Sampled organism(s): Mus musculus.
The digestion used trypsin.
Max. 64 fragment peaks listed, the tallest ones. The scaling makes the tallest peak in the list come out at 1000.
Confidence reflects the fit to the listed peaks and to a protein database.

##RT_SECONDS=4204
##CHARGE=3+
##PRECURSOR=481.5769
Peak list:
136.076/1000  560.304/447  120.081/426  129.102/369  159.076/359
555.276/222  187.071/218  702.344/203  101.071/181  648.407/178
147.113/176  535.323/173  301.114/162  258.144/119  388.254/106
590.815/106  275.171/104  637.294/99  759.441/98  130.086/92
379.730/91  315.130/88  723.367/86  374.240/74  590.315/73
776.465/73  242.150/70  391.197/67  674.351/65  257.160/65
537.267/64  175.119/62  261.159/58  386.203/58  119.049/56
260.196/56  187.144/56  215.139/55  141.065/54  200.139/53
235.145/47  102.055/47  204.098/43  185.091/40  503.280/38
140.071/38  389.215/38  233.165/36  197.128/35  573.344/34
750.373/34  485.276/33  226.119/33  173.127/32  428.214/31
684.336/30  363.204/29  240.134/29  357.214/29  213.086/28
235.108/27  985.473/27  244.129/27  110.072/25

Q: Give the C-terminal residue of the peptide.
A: K = lysine.

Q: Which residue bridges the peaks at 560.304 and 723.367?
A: The distance between the peaks is 163.063, which fits the residue mass of tyrosine (Y), 163.063.

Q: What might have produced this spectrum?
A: ETVKDFYGENIK
Match probability: 99%

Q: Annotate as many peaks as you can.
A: 147.113 (y1), 260.196 (y2), 374.240 (y3), 503.280 (y4), 560.304 (y5), 723.367 (y6), 129.102 (y1-H2O), 130.086 (y1-NH3), 357.214 (y3-NH3), 485.276 (y4-H2O), 213.086 (b2-H2O), 555.276 (b5-H2O), 702.344 (b6-H2O), 102.055 (a1), 244.129 (int KD), 301.114 (int GEN), 391.197 (int KDF), 120.081 (imm F), 136.076 (imm Y)
Likely co-fragmented peptide: DAQLFIQK, charge 2, m/z 481.77; its peaks: 187.071 (b2), 275.171 (y2), 315.130 (b3), 388.254 (y3), 428.214 (b4), 535.323 (y4), 648.407 (y5), 776.465 (y6)